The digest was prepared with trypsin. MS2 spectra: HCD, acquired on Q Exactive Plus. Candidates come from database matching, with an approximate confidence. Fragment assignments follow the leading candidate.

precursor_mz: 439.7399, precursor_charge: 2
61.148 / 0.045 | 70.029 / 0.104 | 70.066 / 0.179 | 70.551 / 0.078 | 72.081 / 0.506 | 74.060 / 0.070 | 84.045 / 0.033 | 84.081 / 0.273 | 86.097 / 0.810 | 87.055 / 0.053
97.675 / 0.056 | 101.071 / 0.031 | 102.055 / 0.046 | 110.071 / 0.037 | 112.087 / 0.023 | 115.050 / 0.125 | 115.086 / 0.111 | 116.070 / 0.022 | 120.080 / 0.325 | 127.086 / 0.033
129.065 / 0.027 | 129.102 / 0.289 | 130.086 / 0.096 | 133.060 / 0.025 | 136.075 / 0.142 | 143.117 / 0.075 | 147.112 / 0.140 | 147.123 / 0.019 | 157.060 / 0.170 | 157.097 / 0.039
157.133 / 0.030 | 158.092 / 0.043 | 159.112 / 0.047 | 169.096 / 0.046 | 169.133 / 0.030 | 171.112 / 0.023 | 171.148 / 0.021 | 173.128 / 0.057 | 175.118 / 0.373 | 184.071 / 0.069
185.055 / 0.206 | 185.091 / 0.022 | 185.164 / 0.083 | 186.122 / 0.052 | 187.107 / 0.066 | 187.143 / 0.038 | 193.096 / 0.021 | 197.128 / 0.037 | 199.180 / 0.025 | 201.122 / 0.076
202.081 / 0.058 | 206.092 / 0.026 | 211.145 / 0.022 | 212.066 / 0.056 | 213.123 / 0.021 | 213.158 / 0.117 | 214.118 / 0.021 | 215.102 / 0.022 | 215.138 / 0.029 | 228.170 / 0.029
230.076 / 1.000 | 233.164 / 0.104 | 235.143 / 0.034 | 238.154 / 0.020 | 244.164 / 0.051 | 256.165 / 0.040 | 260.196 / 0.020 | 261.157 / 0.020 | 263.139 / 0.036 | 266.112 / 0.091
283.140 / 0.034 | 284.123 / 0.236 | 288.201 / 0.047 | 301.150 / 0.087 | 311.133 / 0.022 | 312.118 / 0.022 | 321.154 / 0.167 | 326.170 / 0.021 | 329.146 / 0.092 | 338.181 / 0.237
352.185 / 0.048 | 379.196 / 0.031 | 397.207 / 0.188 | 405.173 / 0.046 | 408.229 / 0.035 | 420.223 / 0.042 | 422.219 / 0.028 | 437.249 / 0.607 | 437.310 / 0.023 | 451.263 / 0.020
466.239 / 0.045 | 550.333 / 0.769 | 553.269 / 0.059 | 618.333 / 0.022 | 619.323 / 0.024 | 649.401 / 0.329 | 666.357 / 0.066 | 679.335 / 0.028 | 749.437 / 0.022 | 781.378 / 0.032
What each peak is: 175.118 (y1) | 338.181 (y2) | 437.249 (y3) | 550.333 (y4) | 649.401 (y5) | 230.076 (b2) | 329.146 (b3) | 158.092 (y1-NH3) | 321.154 (y2-NH3) | 420.223 (y3-NH3) | 212.066 (b2-H2O) | 311.133 (b3-H2O) | 312.118 (b3-NH3) | 202.081 (a2) | 301.150 (a3) | 185.164 (int(VL-CO)) | 186.122 (int(NV-CO)) | 213.158 (int(VL)) | 214.118 (int(NV)) | 235.143 (int(VY-CO)) | 263.139 (int(VY)) | 72.081 (immonium V) | 86.097 (immonium L/I) | 87.055 (immonium N) | 112.087 (immonium R-NH3) | 136.075 (immonium Y)
Sequence: DNVLVYR - probable, 95%
Matched intensity: 55%
Cleavages seen: 5 of 6
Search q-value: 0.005